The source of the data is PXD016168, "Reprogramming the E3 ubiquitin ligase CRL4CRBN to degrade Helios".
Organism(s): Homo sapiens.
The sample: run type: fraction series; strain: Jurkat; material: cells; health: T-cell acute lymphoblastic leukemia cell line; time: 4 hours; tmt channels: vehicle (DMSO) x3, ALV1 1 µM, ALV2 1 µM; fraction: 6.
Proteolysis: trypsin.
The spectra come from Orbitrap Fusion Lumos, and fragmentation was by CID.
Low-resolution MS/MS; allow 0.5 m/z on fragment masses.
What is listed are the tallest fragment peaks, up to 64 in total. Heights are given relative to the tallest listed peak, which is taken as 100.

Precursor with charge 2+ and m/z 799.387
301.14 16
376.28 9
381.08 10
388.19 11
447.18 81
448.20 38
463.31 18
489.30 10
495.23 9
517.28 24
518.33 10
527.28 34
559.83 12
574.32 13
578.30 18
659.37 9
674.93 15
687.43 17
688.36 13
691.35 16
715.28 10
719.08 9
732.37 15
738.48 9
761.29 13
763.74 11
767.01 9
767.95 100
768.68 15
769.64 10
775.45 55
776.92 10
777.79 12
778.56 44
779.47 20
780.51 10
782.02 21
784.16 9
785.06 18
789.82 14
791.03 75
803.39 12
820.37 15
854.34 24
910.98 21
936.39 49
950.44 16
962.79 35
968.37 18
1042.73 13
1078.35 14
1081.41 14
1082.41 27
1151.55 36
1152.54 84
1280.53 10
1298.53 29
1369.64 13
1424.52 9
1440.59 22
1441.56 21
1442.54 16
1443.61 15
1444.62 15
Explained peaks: b_1 (301.14) | b_2 (388.19) | y_4 (447.18) | a_3 (489.30) | b_3 (517.28) | b_3 isotope (518.33) | b_4 (574.32) | a_5 (659.37) | b_5 (687.43) | y_10 (1081.41) | b_9 (1151.55) | y_12-NH3 (1280.53)
Best hit: (tmt)-ASEGLDFSDTNGR - confident, 99%
Modified residues: a TMT 6/10/11-plex tag on the N-terminus
Chemical formula: C63[13C]4H105N18[15N]O26
Bonds covered: 6 of 12
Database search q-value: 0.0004